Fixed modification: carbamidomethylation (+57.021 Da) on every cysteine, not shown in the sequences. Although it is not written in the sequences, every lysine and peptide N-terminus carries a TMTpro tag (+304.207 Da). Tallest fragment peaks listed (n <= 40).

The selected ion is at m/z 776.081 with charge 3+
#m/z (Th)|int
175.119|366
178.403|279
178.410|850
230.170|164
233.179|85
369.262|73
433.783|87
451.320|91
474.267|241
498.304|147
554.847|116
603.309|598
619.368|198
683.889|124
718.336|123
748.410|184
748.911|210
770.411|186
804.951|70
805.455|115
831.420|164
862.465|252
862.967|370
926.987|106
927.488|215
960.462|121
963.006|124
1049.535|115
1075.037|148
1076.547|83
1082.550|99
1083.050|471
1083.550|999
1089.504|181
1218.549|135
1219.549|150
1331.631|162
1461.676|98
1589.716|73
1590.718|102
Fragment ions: y(1) = 175.119; b(1)^2 = 369.262; b(2)^2 = 433.783; y(4) = 474.267; b(3)^2 = 498.304; b(4)^2 = 554.847; y(5) = 603.309; b(5)^2 = 619.368; b(6)^2 = 683.889; y(6) = 718.336; b(7)^2 = 748.410; b(7)^2 iso1 = 748.911; prec-17^3 = 770.411; b(8)^2 = 804.951; b(8)^2 iso1 = 805.455; y(7) = 831.420; b(9)^2 = 862.465; b(9)^2 iso1 = 862.967; b(10)^2 = 926.987; b(10)^2 iso1 = 927.488; y(8) = 960.462; y(9) = 1089.504; y(10) = 1218.549; y(10) iso1 = 1219.549; y(11) = 1331.631; y(13) = 1589.716; y(13) iso1 = 1590.718
First choice: KEELEEELDEAVER
Estimated probability: 0.99
Modified residues: only the fixed ones
Chemical formula: C87[13C]14H166N20[15N]4O37
Bond coverage: 11 of 13
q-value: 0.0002
Protein's organism: Homo sapiens
Measured neutral mass: 2325.221 Da
Residues the ladder does not order: A11-E13

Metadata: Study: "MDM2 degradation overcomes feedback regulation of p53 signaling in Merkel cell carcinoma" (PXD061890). The biological material was derived from Homo sapiens. The sample was digested using trypsin. Instrument: Orbitrap Fusion Lumos, HCD.